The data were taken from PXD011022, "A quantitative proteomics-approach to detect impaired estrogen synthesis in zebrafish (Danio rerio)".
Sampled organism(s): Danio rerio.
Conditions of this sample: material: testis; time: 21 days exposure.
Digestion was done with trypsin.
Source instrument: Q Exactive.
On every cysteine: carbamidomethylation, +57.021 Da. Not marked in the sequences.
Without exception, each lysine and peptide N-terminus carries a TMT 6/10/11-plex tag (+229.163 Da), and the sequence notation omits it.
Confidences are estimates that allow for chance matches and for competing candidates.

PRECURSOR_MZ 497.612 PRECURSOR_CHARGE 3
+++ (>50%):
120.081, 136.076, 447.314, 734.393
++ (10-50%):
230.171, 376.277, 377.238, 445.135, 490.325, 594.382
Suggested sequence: FLEDYFAK
Est. probability: 0.99
Chemical formula: C67[13C]8H109N11[15N]2O18; Calculated monoisotopic mass: 1489.8223 Da; Explained intensity: 97%; Bond coverage: 6 of 7; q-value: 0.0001; Protein: Protein disulfide-isomerase (pdia7, Q6NXB9); Position in protein: 343-350; Taxon: Danio rerio; Neutral mass: 1489.814 Da; Order not shown by the fragments: E3-D4
Peak assignments:
- y1, 376.277
- y2, 447.314
- y3, 594.382
- b1, 377.238
- b2, 490.325
- b4, 734.393
- F immonium, 120.081
- Y immonium, 136.076
- intact tag, 230.171